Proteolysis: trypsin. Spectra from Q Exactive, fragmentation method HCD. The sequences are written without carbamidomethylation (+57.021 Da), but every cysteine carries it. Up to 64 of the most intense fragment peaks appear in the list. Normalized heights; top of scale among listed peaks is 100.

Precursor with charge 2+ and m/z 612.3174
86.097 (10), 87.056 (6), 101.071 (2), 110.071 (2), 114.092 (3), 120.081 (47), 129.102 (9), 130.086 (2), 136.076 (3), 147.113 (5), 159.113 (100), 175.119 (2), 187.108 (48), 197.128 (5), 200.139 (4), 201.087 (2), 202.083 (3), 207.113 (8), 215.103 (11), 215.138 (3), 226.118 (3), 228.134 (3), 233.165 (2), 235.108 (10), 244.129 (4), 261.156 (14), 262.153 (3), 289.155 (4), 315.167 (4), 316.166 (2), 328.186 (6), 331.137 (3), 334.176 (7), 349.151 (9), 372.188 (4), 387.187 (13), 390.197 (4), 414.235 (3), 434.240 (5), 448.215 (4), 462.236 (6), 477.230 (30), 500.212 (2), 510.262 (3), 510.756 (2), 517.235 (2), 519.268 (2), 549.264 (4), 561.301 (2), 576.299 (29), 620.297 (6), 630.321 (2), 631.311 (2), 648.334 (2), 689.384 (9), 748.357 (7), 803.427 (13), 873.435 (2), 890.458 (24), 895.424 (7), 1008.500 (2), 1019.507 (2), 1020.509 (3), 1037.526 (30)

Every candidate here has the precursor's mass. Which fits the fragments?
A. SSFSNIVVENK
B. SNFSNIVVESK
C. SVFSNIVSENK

SVFSNIVSENK, labeled C.

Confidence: 99%
Peak annotations: 159.113 = a2; 187.108 = b2; 120.081 = imm(F); 1037.526 = y9; 477.230 = y4; 576.299 = y5; 890.458 = y8; 261.156 = y2; 803.427 = y7; 86.097 = imm(L/I); 235.108 = internal FS; 689.384 = y6; 129.102 = y1-18; 349.151 = internal FSN; 207.113 = internal FS-28; 334.176 = b3; 87.056 = imm(N); 462.236 = internal FSNI; 147.113 = y1; 315.167 = internal SNI; 448.215 = internal VFSN; 200.139 = internal NI-28; 244.129 = y2-17; 390.197 = y3; 372.188 = y3-18; 202.083 = internal SN; 1020.509 = y9-17; 228.134 = internal NI; 510.262 = y9-18^2; 414.235 = internal SNIV; 331.137 = internal FSN-18; 1019.507 = y9-18; 648.334 = b6; 130.086 = y1-17; 510.756 = y9-17^2; 519.268 = y9^2; 316.166 = b3-18; 873.435 = y8-17; 630.321 = b6-18; 517.235 = b5-18; 631.311 = b6-17